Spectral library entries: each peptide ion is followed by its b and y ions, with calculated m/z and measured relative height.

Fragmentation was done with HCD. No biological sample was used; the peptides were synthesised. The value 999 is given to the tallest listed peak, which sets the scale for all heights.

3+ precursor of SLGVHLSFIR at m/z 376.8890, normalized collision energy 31
175.12 256 y1
201.12 130 b2
258.14 21 b3
288.20 69 y2
386.73 999 y6²⁺
435.27 89 y3
436.26 100 y7²⁺
464.77 634 y8²⁺
494.27 72 b5
521.31 145 y9²⁺
522.30 633 y4
635.39 626 y5
772.45 172 y6
871.51 8 y7
928.54 9 y8

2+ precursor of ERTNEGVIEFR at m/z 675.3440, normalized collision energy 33
175.12 336 y1
286.15 75 b2
322.19 999 y2
451.23 99 y3
501.24 30 b4
564.31 146 y4
610.82 472 y10²⁺
630.28 124 b5
663.38 33 y5
687.31 64 b6
720.40 309 y6
786.37 185 b7
849.45 95 y7
899.46 163 b8
963.49 132 y8
1028.50 784 b9
1064.54 336 y9
1175.57 112 b10

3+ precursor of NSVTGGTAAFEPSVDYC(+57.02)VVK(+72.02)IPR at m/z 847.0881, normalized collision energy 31
175.12 795 y1
202.08 193 b2
272.17 999 y2
301.15 317 b3
342.72 84 y5²⁺
385.26 656 y3
392.26 68 y6²⁺
402.20 120 b4
459.22 327 b5
516.24 184 b6
585.37 873 y4
617.29 44 b7
684.44 750 y5
688.33 117 b8
759.36 199 b9
783.51 519 y6
906.43 135 b10
943.54 23 y7
1035.47 104 b11
1041.02 51 y18²⁺
1183.07 9 b22²⁺
1213.11 67 y22²⁺
1318.63 94 b14
1433.65 17 b15
1596.72 64 b16
1633.83 71 y13

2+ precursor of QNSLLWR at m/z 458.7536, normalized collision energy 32
175.12 488 y1
243.11 89 b2
330.14 34 b3
337.70 4 y5²⁺
361.20 680 y2
443.22 24 b4
474.28 999 y3
556.31 4 b5
587.37 270 y4
674.40 595 y5
742.39 6 b6
788.44 202 y6

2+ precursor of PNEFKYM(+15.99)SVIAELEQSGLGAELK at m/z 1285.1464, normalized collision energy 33
147.11 117 y1
212.10 144 b2
260.20 263 y2
341.15 405 b3
389.24 254 y3
488.21 141 b4
517.30 325 y5
630.38 317 y6
774.44 999 y8
902.49 296 y9

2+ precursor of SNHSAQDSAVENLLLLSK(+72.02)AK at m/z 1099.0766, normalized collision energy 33
147.11 240 y1
218.15 293 y2
339.14 790 b3
418.27 364 y3
426.17 648 b4
497.21 360 b5
505.30 999 y4
618.38 783 y5
620.76 284 b12²⁺
625.27 350 b6
677.31 354 b13²⁺
731.47 590 y6
733.85 146 b14²⁺
740.30 354 b7
827.33 121 b8
844.55 322 y7
898.36 331 b9
957.63 115 y8
997.43 382 b10
998.54 394 y18²⁺
1071.68 176 y9
1126.48 181 b11
1200.72 348 y10
1240.52 291 b12
1299.79 243 y11
1353.60 284 b13
1370.83 155 y12
1457.86 398 y13
1466.69 413 b14
1572.88 293 y14
1579.77 269 b15
1692.86 127 b16
1700.94 258 y15
1771.98 279 y16
1859.01 241 y17